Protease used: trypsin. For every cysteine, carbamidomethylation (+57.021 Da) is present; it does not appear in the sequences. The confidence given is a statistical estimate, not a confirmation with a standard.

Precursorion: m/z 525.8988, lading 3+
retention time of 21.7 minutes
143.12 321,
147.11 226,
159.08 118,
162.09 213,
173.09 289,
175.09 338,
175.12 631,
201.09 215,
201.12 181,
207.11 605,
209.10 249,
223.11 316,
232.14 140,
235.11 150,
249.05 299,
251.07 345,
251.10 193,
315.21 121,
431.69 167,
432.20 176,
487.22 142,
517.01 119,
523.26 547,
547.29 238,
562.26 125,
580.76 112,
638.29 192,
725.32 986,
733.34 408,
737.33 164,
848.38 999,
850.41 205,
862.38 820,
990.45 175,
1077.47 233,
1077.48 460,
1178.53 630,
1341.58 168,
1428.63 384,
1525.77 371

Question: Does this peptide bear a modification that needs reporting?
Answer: No modification to report.

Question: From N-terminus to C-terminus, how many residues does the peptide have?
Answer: 13 amino acid residues.

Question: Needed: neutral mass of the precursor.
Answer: (m/z − 1.00728) × 3 = 1574.675 Da.

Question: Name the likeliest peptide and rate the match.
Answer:
1) FSYTSQHSDYGQR 0.99

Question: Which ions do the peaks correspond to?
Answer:
| m/z | ion |
|---|---|
| 175.12 | y1 |
| 207.11 | a2 |
| 223.11 | int(SY-CO) |
| 235.11 | b2 |
| 251.10 | int(SY) |
| 431.69 | y7^2+ |
| 432.20 | y7^2+ 13C |
| 487.22 | y8-NH3^2+ |
| 523.26 | y4 |
| 580.76 | y10-H2O^2+ |
| 638.29 | y5 |
| 725.32 | y6 |
| 862.38 | y7 |
| 990.45 | y8 |
| 1077.47 | y9 |
| 1178.53 | y10 |
| 1341.58 | y11 |
| 1428.63 | y12 |

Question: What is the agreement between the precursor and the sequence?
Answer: The calculated m/z comes out at 525.8989, for an error of -0.3 ppm.

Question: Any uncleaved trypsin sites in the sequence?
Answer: Zero missed sites.

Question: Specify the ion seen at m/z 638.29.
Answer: The m/z 638.29 peak is y5, meaning the last 5 residues (DYGQR), charge 1+.